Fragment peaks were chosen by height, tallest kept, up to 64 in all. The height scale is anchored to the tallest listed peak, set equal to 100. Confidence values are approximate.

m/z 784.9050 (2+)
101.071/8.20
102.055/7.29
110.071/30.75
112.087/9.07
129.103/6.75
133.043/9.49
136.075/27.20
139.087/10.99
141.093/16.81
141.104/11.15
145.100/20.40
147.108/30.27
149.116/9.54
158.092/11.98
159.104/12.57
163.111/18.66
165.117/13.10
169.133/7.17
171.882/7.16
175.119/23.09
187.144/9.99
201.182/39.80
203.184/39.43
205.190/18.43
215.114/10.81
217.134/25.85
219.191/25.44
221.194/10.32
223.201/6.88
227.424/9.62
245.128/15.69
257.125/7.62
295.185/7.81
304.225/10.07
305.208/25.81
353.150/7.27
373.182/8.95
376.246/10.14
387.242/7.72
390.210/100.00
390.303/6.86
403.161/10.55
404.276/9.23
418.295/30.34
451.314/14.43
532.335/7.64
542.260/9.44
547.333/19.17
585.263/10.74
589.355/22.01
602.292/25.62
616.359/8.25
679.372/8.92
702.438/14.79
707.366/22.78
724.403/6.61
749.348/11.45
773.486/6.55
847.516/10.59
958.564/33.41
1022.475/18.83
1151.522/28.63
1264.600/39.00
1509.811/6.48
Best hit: [iTRAQ8plex]-LEC[Carbamidomethyl]IFPDGTGR
ID confidence: 0.99
Also possible: n/a
Modifications: an iTRAQ 8-plex tag on the N-terminus and carbamidomethylation on C3; Elemental formula: C61[13C]7H109N18[15N]O21S; Precursor error: -1.1 ppm; Explained intensity: 35%; Cleavages seen: 7 of 10; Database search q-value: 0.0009; Protein: Nidogen-2 (NID2, A0A452F5Y3); Position in protein: 1229-1239; Organism: Capra hircus
Ion assignments: y4 at 390.210 | b1 at 418.295 | y10 at 1151.522 | y6 at 602.292 | y1 at 175.119 | b3 at 707.366 | b2 at 547.333 | y9 at 1022.475 | y1-NH3 at 158.092 | y7 at 749.348 | y2-NH3 at 215.114 | y6-NH3 at 585.263 | internal EC[Carbamidomethyl]I at 403.161 | immonium C(cam) at 133.043 | immonium R-NH3 at 112.087 | y4-NH3 at 373.182 | a3 at 679.372 | immonium E at 102.055 | a1 at 390.303

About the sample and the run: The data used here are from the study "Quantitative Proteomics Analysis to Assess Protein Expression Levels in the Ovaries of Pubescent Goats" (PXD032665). Organism of origin: Capra hircus. Sample conditions: strain: Anhui white goat; material: ovary; itraq mix: prepubertal and pubertal ovaries. Proteins were proteolysed with trypsin. Instrument = Q Exactive HF.